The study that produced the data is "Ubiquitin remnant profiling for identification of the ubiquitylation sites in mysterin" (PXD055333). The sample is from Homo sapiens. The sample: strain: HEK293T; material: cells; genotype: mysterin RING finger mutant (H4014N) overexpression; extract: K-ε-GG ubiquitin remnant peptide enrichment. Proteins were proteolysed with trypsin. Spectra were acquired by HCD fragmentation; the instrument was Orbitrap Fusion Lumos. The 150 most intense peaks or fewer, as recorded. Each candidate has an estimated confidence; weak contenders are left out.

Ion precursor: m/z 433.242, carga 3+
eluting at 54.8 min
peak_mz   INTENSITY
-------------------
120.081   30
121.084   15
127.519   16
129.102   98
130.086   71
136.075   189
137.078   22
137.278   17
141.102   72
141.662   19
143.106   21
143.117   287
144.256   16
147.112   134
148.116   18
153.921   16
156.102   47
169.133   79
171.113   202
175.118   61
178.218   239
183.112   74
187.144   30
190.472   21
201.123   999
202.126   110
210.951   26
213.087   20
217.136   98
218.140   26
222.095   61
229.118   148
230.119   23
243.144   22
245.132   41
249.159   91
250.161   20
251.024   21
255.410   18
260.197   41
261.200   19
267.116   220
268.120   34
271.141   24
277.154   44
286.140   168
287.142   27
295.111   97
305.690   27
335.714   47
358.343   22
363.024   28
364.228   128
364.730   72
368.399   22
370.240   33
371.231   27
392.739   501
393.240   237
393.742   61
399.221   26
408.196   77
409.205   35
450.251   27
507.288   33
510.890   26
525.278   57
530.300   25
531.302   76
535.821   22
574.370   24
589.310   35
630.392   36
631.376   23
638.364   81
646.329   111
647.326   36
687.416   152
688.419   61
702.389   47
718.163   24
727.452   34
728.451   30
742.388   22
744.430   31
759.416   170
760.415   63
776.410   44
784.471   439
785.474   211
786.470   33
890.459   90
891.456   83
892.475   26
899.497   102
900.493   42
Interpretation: DLGLDPGK[+114.0429]QIK [99%]
Modified residues: a diglycine remnant of ubiquitin on K8
Monoisotopic mass: 1296.7038 Da
Intensity explained: 57%
Bond coverage: 8 of 10
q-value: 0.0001
Taxon: Homo sapiens
Order not fixed by the main ion series: D1-L2, K8-Q9
Annotation: 147.112 y1, 260.197 y2, 630.392 y4, 687.416 y5, 784.471 y6, 392.739 y6^2, 899.497 y7, 450.251 y7^2, 229.118 b2, 286.140 b3, 399.221 b4, 129.102 y1-H2O, 130.086 y1-NH3, 371.231 y3-NH3, 201.123 a2, 143.117 internal LG-CO, 171.113 internal LG, 213.087 internal DP, 525.278 internal PGK[+114.0429]Q, 638.364 internal PGK[+114.0429]QI, 148.116 y1+i, 202.126 a2+i, 230.119 b2+i, 287.142 b3+i, 393.240 y6^2+i, 393.742 y6^2+2i, 688.419 y5+i, 785.474 y6+i, 786.470 y6+2i, 900.493 y7+i